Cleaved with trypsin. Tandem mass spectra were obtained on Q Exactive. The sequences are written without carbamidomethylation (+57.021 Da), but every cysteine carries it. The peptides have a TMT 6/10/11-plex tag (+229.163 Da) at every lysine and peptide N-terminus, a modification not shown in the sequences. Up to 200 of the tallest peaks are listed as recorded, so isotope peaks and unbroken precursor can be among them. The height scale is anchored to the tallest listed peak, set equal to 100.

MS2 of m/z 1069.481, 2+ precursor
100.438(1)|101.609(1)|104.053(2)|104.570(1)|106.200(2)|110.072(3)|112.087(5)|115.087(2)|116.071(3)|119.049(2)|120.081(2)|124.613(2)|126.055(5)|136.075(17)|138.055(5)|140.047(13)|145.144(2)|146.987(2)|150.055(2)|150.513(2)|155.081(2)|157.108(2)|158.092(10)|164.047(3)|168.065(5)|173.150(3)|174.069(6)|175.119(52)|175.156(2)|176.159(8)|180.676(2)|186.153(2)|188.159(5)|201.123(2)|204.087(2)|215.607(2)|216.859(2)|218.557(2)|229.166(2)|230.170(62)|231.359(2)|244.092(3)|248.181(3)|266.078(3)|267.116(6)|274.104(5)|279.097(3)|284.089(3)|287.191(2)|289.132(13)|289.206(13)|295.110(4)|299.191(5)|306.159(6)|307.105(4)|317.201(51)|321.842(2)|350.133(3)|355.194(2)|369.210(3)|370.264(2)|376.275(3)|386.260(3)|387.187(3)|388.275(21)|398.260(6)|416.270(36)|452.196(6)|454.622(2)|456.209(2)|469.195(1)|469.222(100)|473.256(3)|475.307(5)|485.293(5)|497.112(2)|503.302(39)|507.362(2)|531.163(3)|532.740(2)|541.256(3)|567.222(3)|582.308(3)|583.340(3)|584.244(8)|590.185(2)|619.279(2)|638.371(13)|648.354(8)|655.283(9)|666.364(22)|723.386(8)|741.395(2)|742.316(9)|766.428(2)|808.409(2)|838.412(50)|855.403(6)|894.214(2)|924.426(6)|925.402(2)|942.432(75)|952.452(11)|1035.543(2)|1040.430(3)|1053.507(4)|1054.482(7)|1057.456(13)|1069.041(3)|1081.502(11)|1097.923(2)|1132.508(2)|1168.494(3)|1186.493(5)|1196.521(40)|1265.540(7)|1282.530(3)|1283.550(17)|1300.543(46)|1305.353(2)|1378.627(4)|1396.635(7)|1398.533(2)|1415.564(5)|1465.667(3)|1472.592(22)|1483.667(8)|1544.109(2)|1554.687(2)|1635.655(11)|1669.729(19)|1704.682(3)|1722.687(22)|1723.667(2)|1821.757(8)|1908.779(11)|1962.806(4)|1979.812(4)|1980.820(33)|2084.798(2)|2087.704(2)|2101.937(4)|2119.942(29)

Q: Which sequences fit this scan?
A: SVSYGDNEDSLSADYMR (confidence 99%)

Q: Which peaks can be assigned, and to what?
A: 104.053 (imm(M)); 112.087 (imm(R-NH3)); 136.075 (imm(Y)); 157.108 (y1-H2O); 158.092 (y1-NH3); 175.119 (y1); 201.123 (internal SL); 230.170 (tag ion); 244.092 (internal NE); 267.116 (internal YM-CO); 274.104 (internal SAD); 279.097 (internal DY); 289.132 (y2-NH3); 289.206 (a1); 295.110 (internal YM); 306.159 (y2); 317.201 (b1); 350.133 (internal ADY); 387.187 (internal LSAD); 388.275 (a2); 398.260 (b2-H2O); 416.270 (b2); 452.196 (y3-NH3); 469.222 (y3); 475.307 (a3); 485.293 (b3-H2O); 503.302 (b3); 567.222 (y4-NH3); 584.244 (y4); 638.371 (a4); 648.354 (b4-H2O); 655.283 (y5); 666.364 (b4); 723.386 (b5); 742.316 (y6); 838.412 (b6); 855.403 (y7); 924.426 (y8-H2O); 925.402 (y8-NH3); 942.432 (y8); 952.452 (b7); 1040.430 (y9-NH3); 1053.507 (a8); 1057.456 (y9); 1081.502 (b8); 1168.494 (y10-H2O); 1186.493 (y10); 1196.521 (b9); 1265.540 (b10-H2O); 1282.530 (y11-H2O); 1283.550 (b10); 1300.543 (y11); 1378.627 (b11-H2O); 1396.635 (b11); 1398.533 (y12-NH3); 1415.564 (y12); 1465.667 (b12-H2O); 1472.592 (y13); 1483.667 (b12); 1635.655 (y14); 1669.729 (b14); 1704.682 (y15-H2O); 1722.687 (y15); 1821.757 (y16)

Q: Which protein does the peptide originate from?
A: Tripeptidyl-peptidase 1 (NEMVEDRAFT_v1g242624, A7S3J9), residues 343 to 359.

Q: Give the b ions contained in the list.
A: b1, b2, b3, b4, b5, b6, b7, b8, b9, b10, b11, b12 and b14.